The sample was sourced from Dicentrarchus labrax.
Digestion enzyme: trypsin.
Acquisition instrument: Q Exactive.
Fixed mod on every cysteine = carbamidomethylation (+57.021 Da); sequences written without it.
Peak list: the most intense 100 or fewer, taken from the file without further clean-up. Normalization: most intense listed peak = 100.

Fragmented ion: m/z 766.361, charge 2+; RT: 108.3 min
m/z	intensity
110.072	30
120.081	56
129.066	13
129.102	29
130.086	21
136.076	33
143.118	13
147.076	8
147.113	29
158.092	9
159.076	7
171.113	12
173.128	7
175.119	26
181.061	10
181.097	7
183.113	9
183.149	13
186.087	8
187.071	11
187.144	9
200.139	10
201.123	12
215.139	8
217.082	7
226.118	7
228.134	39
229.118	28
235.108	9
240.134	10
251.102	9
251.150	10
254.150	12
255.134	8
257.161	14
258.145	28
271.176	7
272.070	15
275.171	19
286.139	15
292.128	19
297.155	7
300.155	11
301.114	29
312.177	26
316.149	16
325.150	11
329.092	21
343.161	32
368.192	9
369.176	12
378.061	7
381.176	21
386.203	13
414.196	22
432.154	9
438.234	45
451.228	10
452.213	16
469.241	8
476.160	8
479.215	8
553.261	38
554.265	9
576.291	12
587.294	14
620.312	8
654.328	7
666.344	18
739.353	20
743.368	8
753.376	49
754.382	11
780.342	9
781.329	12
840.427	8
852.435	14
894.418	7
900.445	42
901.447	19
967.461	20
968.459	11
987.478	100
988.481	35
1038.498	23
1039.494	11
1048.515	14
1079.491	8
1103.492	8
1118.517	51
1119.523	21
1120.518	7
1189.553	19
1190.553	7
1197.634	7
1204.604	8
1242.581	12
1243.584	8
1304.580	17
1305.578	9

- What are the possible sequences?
  GGLDAMSFSLDYQK [confident, 99%]

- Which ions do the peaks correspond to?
  120.081 is imm F | 129.102 is y1-H2O | 130.086 is y1-NH3 | 136.076 is imm Y | 143.118 is int. GL-CO | 147.113 is y1 | 159.076 is int. DA-CO | 171.113 is int. GL | 173.128 is int. SL-CO | 183.113 is int. SL-H2O | 187.071 is int. DA | 200.139 is a3 | 201.123 is int. SL | 228.134 is b3 | 229.118 is int. LD | 235.108 is int. SF | 257.161 is y2-H2O | 258.145 is y2-NH3 | 275.171 is y2 | 286.139 is int. GLD | 292.128 is int. YQ | 300.155 is int. LDA | 316.149 is int. SLD | 325.150 is b4-H2O | 343.161 is b4 | 386.203 is a5 | 414.196 is b5 | 438.234 is y3 | 479.215 is int. SLDY | 553.261 is y4 | 554.265 is y4 iso1 | 666.344 is y5 | 753.376 is y6 | 754.382 is y6 iso1 | 900.445 is y7 | 901.447 is y7 iso1 | 987.478 is y8 | 988.481 is y8 iso1 | 1118.517 is y9 | 1119.523 is y9 iso1 | 1120.518 is y9 iso2 | 1189.553 is y10 | 1190.553 is y10 iso1 | 1304.580 is y11 | 1305.578 is y11 iso1

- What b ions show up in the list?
  b3, b4 and b5.

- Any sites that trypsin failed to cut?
  Zero missed sites.